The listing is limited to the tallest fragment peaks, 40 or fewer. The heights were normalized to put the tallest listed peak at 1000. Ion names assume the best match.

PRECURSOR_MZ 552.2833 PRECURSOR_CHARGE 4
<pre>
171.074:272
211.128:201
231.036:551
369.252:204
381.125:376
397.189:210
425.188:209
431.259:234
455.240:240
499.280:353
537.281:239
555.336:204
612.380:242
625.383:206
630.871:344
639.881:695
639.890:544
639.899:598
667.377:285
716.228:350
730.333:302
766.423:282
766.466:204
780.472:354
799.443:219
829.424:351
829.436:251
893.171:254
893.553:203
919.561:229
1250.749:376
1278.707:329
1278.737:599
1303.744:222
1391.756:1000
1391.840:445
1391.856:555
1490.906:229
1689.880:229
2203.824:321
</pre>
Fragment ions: y7+ at 716.228, b5+ at 499.280, b6+ at 612.380, b13+ at 1278.737, b13++ at 639.881, b14+ at 1391.840, b15+ at 1490.906, b13-H2O++ at 630.871, internal PRGGS at 455.240
Proposed peptide: SPSKVILPRGGSVLVTCSTSCD [uncertain, 60%]
Observed mass: 2205.104 Da

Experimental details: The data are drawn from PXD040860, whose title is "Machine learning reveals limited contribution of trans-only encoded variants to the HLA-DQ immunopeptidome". Organism of origin: Homo sapiens. The analysis was done without digesting the sample with a protease. Mass spectrometer used: TripleTOF 5600.